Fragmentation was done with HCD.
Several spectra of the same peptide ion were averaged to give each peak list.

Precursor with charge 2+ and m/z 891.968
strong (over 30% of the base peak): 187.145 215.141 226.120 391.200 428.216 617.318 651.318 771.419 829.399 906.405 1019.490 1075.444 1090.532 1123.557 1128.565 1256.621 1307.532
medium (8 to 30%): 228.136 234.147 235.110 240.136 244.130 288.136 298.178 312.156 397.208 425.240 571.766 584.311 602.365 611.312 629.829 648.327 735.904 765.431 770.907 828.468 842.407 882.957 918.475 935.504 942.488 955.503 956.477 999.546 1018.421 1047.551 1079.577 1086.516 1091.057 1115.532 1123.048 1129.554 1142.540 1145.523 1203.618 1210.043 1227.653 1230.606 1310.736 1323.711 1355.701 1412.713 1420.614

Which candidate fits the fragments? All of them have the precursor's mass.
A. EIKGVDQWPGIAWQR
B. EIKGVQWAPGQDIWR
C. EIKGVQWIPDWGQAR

Option C: EIKGVQWIPDWGQAR. Matched b and y ions: 5 for A, 6 for B and 8 for C.

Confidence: high, 99%
Fragment ions: y5 617.318, y7 829.399, y8 942.488, y9 1128.565, y10 1256.621, y11 1355.701, y12 1412.713, y13(2+) 770.907, a2 215.141, y9 M+1 1129.554